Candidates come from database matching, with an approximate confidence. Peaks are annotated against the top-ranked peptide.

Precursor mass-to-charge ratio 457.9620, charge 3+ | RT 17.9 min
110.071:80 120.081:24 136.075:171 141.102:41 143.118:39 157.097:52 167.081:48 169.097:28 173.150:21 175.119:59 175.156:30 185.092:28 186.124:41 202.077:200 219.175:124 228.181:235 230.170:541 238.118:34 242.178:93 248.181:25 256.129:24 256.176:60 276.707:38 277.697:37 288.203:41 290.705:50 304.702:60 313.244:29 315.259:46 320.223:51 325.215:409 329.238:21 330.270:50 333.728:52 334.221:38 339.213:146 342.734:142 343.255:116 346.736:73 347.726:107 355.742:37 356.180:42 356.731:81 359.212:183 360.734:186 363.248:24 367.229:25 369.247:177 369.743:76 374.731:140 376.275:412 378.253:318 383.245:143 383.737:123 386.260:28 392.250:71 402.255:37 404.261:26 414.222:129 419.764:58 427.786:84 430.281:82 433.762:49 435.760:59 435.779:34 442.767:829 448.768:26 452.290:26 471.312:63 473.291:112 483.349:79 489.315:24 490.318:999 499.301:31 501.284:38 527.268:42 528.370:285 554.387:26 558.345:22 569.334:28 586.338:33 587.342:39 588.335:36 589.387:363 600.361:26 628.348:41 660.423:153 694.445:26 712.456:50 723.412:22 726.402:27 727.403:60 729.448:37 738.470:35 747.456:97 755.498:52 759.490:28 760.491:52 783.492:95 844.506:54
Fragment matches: no ion series assigned
Peptide call: no reliable match
Neutral mass: 1370.864 Da

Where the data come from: Taxon: Chryseobacterium sp. P567. Conditions of this sample: strain: WX1; material: cells; time: 24 h; medium: doxycycline degradation medium. Protein digestion was performed with trypsin. Spectra were acquired by HCD fragmentation; the instrument was Orbitrap Exploris 480.